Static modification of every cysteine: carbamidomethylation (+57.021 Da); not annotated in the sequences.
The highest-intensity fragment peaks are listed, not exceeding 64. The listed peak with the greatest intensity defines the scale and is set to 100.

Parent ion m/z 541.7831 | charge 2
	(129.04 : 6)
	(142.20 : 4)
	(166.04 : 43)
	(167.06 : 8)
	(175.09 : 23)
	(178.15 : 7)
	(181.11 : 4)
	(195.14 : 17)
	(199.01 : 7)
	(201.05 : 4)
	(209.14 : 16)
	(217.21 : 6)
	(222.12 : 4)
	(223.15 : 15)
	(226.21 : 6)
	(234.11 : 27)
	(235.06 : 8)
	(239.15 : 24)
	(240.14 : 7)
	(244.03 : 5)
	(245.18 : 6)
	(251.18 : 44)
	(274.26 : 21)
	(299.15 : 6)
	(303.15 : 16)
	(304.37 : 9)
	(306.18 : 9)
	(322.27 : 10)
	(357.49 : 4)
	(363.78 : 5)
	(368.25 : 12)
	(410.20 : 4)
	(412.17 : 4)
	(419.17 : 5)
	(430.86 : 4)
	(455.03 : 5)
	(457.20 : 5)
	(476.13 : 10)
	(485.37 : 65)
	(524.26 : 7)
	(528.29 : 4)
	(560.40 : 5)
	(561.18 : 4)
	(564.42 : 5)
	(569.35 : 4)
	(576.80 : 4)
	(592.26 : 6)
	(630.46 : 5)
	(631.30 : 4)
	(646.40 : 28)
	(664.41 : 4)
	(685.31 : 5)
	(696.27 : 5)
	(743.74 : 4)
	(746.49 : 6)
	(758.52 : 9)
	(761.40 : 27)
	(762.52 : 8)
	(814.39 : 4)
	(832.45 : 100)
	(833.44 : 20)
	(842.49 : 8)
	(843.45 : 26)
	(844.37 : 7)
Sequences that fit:
  IHADGSVEVR	0.99
Chemical formula: C45H75N15O16
Calculated mass: 1081.5516 Da
Bond coverage: 6 of 9
Taxon: Mycolicibacterium smegmatis
Observed mass: 1081.552 Da
Order not shown by the fragments: G5-E8
Fragment matches:
175.09 y1+
223.15 a2+
234.11 b2-NH3+
251.18 b2+
274.26 y2+
322.27 b3+
419.17 b4-H2O+
485.37 y9++
646.40 y6+
761.40 y7+
762.52 y7+ isotope
814.39 y8-H2O+
832.45 y8+
833.44 y8+ isotope

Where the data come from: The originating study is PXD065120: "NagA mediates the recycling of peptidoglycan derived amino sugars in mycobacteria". The analysed material came from Mycolicibacterium smegmatis. Whole-cell proteomics of Mycobacterium smegmatis wild type and a nagA deletion mutant grown in 7H9 medium to mid-exponential phase. The study asks how loss of the GlcNAc-6-P deacetylase NagA changes cell wall related protein abundance. Sample details: material: whole cells; medium: Middlebrook 7H9; time: mid-exponential phase (OD600 0.8); genotype: nagA deletion mutant. Enzymatic digestion was performed using trypsin. Source instrument: Orbitrap Fusion. Fragment tolerance: 0.5 m/z.